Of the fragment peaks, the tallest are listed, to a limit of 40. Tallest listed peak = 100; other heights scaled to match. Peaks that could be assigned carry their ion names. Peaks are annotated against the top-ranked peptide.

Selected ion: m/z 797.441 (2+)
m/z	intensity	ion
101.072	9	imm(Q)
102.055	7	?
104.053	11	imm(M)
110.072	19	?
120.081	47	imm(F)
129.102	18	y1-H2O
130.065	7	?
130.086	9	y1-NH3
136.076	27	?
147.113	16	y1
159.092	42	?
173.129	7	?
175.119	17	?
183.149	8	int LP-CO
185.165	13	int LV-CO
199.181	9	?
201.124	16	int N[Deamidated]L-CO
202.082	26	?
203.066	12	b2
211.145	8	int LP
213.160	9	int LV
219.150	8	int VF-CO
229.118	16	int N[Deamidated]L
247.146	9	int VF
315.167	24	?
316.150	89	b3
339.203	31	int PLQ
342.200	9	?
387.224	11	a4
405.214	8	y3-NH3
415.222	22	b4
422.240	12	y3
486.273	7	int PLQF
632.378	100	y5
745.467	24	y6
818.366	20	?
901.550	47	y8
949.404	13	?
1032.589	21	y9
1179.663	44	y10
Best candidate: SN[Deamidated]LVFMGVLPLQFK (98%)
Formula: C76H120N16O19S
Calculated mass: 1592.8636 Da
Protein: Aconitate hydratase A (citB, P09339)
Protein positions: 820-833
Taxon: Bacillus subtilis

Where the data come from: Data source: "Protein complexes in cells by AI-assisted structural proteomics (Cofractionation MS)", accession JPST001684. The sample is from Bacillus subtilis subsp. subtilis str. 168. Recorded for this sample: strain: 168. The proteins underwent trypsin digestion. The mass spectrometer used for acquisition was Q Exactive.